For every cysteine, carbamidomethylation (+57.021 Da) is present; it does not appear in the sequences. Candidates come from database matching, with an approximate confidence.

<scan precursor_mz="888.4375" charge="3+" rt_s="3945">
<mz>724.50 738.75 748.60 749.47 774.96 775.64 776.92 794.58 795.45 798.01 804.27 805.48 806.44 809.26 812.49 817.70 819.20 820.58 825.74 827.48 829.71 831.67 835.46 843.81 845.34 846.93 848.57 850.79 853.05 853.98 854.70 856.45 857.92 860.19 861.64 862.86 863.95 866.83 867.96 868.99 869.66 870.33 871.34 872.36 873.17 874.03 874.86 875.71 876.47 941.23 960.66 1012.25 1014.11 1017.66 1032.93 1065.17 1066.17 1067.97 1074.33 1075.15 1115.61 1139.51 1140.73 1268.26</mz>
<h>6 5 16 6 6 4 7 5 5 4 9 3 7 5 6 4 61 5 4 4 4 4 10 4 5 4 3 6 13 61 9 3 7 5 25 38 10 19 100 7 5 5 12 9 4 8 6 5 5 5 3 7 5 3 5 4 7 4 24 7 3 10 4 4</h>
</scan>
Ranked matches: no confident match

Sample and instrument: The enzyme used for digestion was trypsin. Peptide fragmentation: CID. MS2 resolution: low (0.5 m/z tolerance).